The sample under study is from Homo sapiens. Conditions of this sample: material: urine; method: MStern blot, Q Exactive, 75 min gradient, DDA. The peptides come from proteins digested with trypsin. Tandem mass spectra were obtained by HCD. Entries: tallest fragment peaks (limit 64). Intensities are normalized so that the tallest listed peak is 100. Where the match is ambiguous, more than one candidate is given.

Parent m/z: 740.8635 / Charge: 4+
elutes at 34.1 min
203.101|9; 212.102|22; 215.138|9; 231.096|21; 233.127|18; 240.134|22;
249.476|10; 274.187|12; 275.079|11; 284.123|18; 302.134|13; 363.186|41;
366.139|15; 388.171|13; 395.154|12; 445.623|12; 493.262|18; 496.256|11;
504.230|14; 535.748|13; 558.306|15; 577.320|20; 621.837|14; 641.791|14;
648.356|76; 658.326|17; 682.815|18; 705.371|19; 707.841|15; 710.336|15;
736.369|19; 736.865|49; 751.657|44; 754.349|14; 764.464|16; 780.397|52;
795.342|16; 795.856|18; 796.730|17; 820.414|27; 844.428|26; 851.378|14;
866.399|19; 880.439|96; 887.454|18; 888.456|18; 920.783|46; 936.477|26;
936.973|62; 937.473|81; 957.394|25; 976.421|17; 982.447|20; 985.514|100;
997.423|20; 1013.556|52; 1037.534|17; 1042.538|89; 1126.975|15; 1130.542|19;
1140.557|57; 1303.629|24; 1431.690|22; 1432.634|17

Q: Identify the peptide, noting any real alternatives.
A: EATEAAKC(cam)NLLAEKQYGFC(cam)KATLSEK (confidence 90%)

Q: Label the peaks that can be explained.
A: 203.101 TE-CO internal, 215.138 TL internal, 231.096 TE internal, 275.079 C(cam)N internal, 284.123 b3-H2O, 302.134 b3, 363.186 y3, 535.748 b10-H2O²⁺, 577.320 y5, 648.356 y6, 707.841 y12-NH3²⁺, 736.369 p-H2O⁴⁺, 780.397 y13²⁺, 796.730 y20³⁺, 820.414 y21³⁺, 880.439 y15²⁺, 920.783 y24³⁺, 936.477 y8, 936.973 y16²⁺, 937.473 y16²⁺ 13C, 957.394 b9-H2O, 1130.542 y19²⁺, 1140.557 y10, 1303.629 y11, 1431.690 y12